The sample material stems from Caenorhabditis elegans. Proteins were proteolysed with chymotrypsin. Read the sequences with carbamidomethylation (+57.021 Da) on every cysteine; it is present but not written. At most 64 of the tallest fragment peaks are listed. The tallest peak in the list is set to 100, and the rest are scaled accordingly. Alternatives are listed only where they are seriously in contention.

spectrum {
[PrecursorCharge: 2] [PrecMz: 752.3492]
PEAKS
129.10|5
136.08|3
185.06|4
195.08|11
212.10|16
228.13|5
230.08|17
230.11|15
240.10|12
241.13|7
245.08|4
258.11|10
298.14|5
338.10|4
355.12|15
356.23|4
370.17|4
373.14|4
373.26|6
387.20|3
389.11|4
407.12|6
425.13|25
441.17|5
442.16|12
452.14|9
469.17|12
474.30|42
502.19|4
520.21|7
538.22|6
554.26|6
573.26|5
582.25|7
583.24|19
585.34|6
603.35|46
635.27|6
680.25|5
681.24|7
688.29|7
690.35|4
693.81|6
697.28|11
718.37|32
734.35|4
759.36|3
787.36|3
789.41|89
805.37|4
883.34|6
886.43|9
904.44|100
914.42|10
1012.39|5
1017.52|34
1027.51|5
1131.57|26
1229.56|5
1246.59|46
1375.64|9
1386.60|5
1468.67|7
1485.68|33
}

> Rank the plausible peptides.
QEDNLDADETRVV
ID confidence: firm

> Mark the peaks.
373.26 is y3 | 474.30 is y4 | 603.35 is y5 | 718.37 is y6 | 789.41 is y7 | 904.44 is y8 | 1017.52 is y9 | 1131.57 is y10 | 1246.59 is y11 | 1375.64 is y12 | 258.11 is b2 | 373.14 is b3 | 693.81 is b12^2 | 356.23 is y3-17 | 585.34 is y5-18 | 886.43 is y8-18 | 1229.56 is y11-17 | 240.10 is b2-18 | 355.12 is b3-18 | 469.17 is b4-18 | 582.25 is b5-18 | 583.24 is b5-17 | 697.28 is b6-18 | 883.34 is b8-18 | 1012.39 is b9-18 | 635.27 is b11-18^2 | 230.11 is a2 | 228.13 is int. NL | 230.08 is int. DN | 245.08 is int. ED | 387.20 is int. ETR